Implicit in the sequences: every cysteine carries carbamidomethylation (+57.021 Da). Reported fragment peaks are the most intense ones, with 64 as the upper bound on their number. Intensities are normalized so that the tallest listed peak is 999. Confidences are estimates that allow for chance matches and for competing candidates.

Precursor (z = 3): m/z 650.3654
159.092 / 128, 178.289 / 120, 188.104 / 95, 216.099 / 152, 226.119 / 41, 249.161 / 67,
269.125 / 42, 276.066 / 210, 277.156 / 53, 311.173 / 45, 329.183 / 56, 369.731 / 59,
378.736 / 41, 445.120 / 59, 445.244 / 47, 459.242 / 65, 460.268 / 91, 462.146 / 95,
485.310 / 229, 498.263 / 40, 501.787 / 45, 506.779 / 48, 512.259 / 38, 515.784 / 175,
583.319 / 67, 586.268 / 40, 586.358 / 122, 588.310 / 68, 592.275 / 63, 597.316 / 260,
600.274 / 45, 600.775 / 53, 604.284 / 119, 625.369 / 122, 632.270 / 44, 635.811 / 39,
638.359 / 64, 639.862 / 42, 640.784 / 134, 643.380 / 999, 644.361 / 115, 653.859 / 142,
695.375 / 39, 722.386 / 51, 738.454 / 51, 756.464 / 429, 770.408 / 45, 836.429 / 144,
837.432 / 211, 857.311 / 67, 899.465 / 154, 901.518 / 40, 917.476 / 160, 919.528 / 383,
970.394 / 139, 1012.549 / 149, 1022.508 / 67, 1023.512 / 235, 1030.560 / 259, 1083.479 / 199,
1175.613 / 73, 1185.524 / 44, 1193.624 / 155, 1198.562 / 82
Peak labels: 226.119 (PQ internal) | 249.161 (LY-CO internal) | 277.156 (LY internal) | 369.731 (y7-H2O 2+) | 378.736 (y7 2+) | 459.242 (b8 2+) | 460.268 (y8 2+) | 485.310 (y4) | 506.779 (b9-H2O 2+) | 515.784 (b9 2+) | 586.358 (y5) | 588.310 (b10-H2O 2+) | 597.316 (b10 2+) | 625.369 (y6-H2O) | 643.380 (y6) | 644.361 (parent-H2O 3+) | 653.859 (b11 2+) | 695.375 (b6-H2O) | 738.454 (y7-H2O) | 756.464 (y7) | 770.408 (b7) | 899.465 (b8-H2O) | 901.518 (y8-H2O) | 917.476 (b8) | 919.528 (y8) | 1012.549 (b9-H2O) | 1030.560 (b9) | 1175.613 (b10-H2O) | 1193.624 (b10)
ID: EQDKIVGFLYLGTPQLK
Estimated probability: 90%
Molecular formula: C91H145N21O26 | Monoisotopic mass: 1948.0670 Da | Error: +3.8 ppm | Matched intensity: 60% | Bonds covered: 7 of 16 | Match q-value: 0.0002 | Protein: Putative NAD(P)H nitroreductase YdjA (ydjA, P0ACY2) | Protein positions: 150-166 | Measured neutral mass: 1948.074 Da | Order taken from the database: E1-G7, P14-K17

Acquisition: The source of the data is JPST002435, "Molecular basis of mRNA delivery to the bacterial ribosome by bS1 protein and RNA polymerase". The sample was taken from Escherichia coli. The sample: fraction: peptide SEC fraction 8. Proteins were digested with trypsin. Fragment spectra were generated by HCD and measured on Orbitrap Fusion Lumos.